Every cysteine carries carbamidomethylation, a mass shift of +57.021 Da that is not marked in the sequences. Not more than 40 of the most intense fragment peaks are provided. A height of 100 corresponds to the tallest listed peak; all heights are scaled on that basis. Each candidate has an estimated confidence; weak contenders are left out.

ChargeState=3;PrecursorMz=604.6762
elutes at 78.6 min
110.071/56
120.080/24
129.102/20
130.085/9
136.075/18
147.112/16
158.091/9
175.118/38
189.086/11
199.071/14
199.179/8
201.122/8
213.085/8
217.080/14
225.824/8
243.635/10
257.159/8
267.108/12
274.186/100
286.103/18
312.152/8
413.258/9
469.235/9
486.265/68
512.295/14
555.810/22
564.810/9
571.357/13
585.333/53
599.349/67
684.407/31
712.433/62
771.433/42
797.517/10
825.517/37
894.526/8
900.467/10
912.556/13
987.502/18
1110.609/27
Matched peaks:
y(1)+ 175.12
y(2)+ 274.19
y(4)+ 486.27
y(4)++ 243.64
y(5)+ 585.33
y(6)+ 684.41
y(7)+ 771.43
y(8)+ 900.47
y(9)+ 987.50
b(5)+ 599.35
b(6)+ 712.43
b(7)+ 825.52
b(7)++ 413.26
b(8)+ 912.56
b(10)++ 564.81
y(1)-NH3+ 158.09
y(2)-NH3+ 257.16
y(4)-NH3+ 469.24
b(9)-H2O++ 512.30
b(10)-H2O+ 1110.61
b(10)-H2O++ 555.81
a(5)+ 571.36
a(7)+ 797.52
SE-CO internal 189.09
SE-H2O internal 199.07
IS internal 201.12
PD internal 213.09
SE internal 217.08
VPD internal 312.15
Sequences that fit:
1) RLISEILSESVVPDVR | confident, 99%
Formula: C79H138N22O26; Calculated mass: 1811.0153 Da; Precursor error: -4.7 ppm; Matched intensity: 79%; From protein: SWI/SNF-related matrix-associated actin-dependent regulator of chromatin subfamily E member 1 (SMARCE1, Q969G3); Protein positions: 201-216; Species: Homo sapiens; Residues whose order the peaks leave open: R1-E5, P13-D14

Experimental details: Organism of origin: Homo sapiens. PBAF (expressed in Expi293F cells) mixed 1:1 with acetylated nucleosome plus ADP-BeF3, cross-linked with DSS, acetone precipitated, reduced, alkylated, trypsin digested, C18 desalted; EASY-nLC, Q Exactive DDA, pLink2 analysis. Recorded for this sample: strain: Expi293F; material: purified recombinant PBAF complex bound to acetylated nucleosome; treatment: DSS cross-linking with ADP-BeF3. The proteins had been digested by trypsin. How were the spectra acquired? On Q Exactive, using HCD.